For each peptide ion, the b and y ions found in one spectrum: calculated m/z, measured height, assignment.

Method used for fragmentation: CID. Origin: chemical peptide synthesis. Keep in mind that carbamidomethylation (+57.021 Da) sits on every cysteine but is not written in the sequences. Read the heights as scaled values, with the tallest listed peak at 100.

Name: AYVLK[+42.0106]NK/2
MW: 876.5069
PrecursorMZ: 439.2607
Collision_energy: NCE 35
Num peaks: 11
235.108 52 b2
261.156 7 y2
322.211 11 y5^2+
334.176 35 b3
403.742 6 y6^2+
431.261 28 y3
447.260 5 b4
544.345 62 y4
617.366 10 b5
643.414 100 y5
731.409 2 b6

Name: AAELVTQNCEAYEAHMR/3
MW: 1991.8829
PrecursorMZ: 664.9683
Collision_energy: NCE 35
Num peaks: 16
272.124 6 b3
385.208 12 b4
439.203 3 y7^2+
484.277 17 b5
503.724 3 y8^2+
583.740 3 y9^2+
585.324 5 b6
640.761 17 y10^2+
643.298 2 y5
704.790 15 y11^2+
713.383 2 b7
755.314 100 y12^2+
804.848 56 y13^2+
806.361 9 y6
861.390 30 y14^2+
925.912 16 y15^2+

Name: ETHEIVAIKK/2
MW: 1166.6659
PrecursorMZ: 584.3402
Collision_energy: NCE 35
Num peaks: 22
275.208 15 y2
279.702 5 y5^2+
305.645 3 b5^2+
355.179 3 b6^2+
368.156 8 b3
388.292 8 y3
390.698 2 b7^2+
459.329 20 y4
469.295 100 y8^2+
497.199 20 b4
511.287 16 b9^2+
519.819 47 y9^2+
558.397 33 y5
610.283 10 b5
671.481 28 y6
709.352 10 b6
780.389 20 b7
800.524 36 y7
893.473 49 b8
937.583 5 y8
1021.568 40 b9
1038.631 4 y9

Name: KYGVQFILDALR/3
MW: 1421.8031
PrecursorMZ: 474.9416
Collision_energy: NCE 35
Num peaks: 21
175.119 7 y1
237.637 1 y4^2+
288.203 12 y2
294.179 24 y5^2+
350.721 11 y6^2+
359.240 39 y3
362.195 16 b6^2+
418.737 58 b7^2+
424.255 7 y7^2+
448.255 13 b4
488.285 2 y8^2+
532.792 8 b9^2+
568.311 7 b10^2+
576.314 10 b5
587.351 100 y5
624.853 2 b11^2+
647.861 2 y11^2+
700.435 7 y6
723.382 28 b6
836.466 15 b7
847.504 4 y7

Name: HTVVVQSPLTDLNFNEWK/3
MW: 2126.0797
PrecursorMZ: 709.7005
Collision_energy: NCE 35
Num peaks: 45
239.114 2 b2
288.642 3 y4^2+
333.192 44 y2
338.182 7 b3
362.177 3 y5^2+
376.208 22 b7^2+
424.735 10 b8^2+
437.251 27 b4
462.235 20 y3
475.740 15 y7^2+
481.277 24 b9^2+
531.801 51 b10^2+
533.254 2 y8^2+
536.319 24 b5
576.278 59 y4
583.777 31 y9^2+
589.314 41 b11^2+
640.320 8 y10^2+
645.856 75 b12^2+
664.378 69 b6
688.846 100 y11^2+
702.878 12 b13^2+
723.346 59 y5
732.362 58 y12^2+
751.410 76 b7
776.412 47 b14^2+
796.391 12 y13^2+
833.433 24 b15^2+
837.389 95 y6
845.925 10 y14^2+
848.462 12 b8
895.460 3 y15^2+
897.955 41 b16^2+
944.994 10 y16^2+
950.473 42 y7
961.547 29 b9
990.994 78 b17^2+
995.518 3 y17^2+
1062.594 10 b10
1065.500 36 y8
1166.548 15 y9
1177.621 22 b11
1279.632 2 y10
1290.705 5 b12
1463.717 2 y12

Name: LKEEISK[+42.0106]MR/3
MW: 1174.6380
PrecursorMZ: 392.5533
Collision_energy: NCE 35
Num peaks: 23
153.583 1 y2^2+
175.119 8 y1
238.636 8 y3^2+
242.186 9 b2
250.639 2 b4^2+
282.152 65 y4^2+
306.159 53 y2
307.181 47 b5^2+
338.694 11 y5^2+
350.697 19 b6^2+
371.229 14 b3
403.215 1 y6^2+
435.750 23 b7^2+
467.737 6 y7^2+
476.265 54 y3
500.271 29 b4
501.270 20 b8^2+
531.784 30 y8^2+
563.297 100 y4
613.356 26 b5
676.381 2 y5
700.388 3 b6
870.493 1 b7

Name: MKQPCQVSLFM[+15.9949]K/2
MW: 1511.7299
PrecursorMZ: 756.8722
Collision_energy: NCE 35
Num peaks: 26
260.143 13 b2
294.148 4 y2
370.704 6 y6^2+
388.201 44 b3
441.217 7 y3
485.254 2 b4
514.749 1 y8^2+
554.301 4 y4
563.275 3 y9^2+
610.302 2 b10^2+
627.305 6 y10^2+
641.333 19 y5
645.285 2 b5
683.819 3 b11^2+
691.352 4 y11^2+
740.401 10 y6
773.343 2 b6
868.460 2 y7
872.412 9 b7
959.444 3 b8
1028.490 3 y8
1072.528 6 b9
1125.543 100 y9
1219.596 5 b10
1253.602 12 y10
1366.632 2 b11